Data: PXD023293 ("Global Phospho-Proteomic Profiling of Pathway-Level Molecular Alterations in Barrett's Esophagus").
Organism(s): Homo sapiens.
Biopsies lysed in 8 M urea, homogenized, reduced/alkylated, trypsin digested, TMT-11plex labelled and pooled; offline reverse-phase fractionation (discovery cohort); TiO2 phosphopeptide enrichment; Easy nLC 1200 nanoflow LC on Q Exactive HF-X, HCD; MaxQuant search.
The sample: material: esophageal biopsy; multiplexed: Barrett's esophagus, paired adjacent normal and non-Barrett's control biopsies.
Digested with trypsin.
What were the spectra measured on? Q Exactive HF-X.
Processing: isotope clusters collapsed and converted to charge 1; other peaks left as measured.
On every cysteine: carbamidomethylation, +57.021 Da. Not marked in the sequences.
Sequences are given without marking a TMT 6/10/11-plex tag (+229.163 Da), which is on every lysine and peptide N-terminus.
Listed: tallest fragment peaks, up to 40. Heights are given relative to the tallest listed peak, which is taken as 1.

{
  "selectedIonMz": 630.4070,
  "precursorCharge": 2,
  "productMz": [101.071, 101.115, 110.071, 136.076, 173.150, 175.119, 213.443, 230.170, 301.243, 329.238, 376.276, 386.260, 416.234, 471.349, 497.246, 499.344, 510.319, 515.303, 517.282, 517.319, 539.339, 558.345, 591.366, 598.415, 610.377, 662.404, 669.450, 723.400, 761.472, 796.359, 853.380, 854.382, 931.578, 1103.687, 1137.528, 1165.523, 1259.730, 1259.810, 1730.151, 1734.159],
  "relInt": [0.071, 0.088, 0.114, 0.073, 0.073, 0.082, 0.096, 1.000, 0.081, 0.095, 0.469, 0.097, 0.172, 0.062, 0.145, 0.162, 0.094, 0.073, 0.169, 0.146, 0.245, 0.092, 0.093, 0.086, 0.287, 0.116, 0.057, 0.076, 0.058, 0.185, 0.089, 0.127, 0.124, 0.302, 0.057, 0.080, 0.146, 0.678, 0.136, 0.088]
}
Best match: VGLVASQK (0.99)
Formula: C51[13C]8H104N12[15N]2O15
Theoretical neutral mass: 1258.8015 Da
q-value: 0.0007
Species: Homo sapiens
Explained peaks: 101.071 imm Q; 230.170 cleaved tag; 301.243 a(1); 329.238 b(1); 376.276 y(1); 386.260 b(2); 471.349 a(3); 499.344 b(3); 591.366 y(3); 598.415 b(4); 662.404 y(4); 669.450 b(5); 761.472 y(5); 931.578 y(7); 1259.810 precursor